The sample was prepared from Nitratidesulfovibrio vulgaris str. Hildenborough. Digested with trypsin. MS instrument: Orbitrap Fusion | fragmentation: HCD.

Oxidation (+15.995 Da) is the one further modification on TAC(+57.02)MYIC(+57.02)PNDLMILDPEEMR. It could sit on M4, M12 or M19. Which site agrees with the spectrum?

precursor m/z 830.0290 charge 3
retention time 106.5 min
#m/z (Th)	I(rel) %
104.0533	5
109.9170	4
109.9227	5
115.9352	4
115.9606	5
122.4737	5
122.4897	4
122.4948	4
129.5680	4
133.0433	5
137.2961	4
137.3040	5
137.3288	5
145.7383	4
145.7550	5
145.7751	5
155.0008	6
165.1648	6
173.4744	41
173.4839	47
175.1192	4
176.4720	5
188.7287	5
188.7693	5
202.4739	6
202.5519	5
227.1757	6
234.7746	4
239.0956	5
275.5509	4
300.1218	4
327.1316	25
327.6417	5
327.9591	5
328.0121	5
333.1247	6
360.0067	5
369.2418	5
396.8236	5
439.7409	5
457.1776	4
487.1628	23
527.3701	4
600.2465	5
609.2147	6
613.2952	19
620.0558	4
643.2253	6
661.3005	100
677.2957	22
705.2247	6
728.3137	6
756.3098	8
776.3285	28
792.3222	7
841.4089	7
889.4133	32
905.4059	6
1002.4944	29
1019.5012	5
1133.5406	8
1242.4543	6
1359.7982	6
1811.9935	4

M4 accounts for b_6 at 756.3098, y_9 at 1133.5406 and b_10 at 1242.4543, which M12 cannot do. M4, not M19, is consistent with y_5 at 661.3005, y_7 at 889.4133 and y_8 at 1002.4944. The position is M4, as in TAC(+57.02)M(+15.99)YIC(+57.02)PNDLMILDPEEMR.

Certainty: 0.99
Marked peaks: {"104.0533": "imm. M", "133.0433": "imm. C(cam)", "175.1192": "y_1", "327.1316": "internal-PND", "333.1247": "b_3", "487.1628": "internal-C(+57.02)PND", "643.2253": "b_5", "661.3005": "y_5", "728.3137": "a_6", "756.3098": "b_6", "776.3285": "y_6", "889.4133": "y_7", "1002.4944": "y_8", "1133.5406": "y_9", "1242.4543": "b_10"}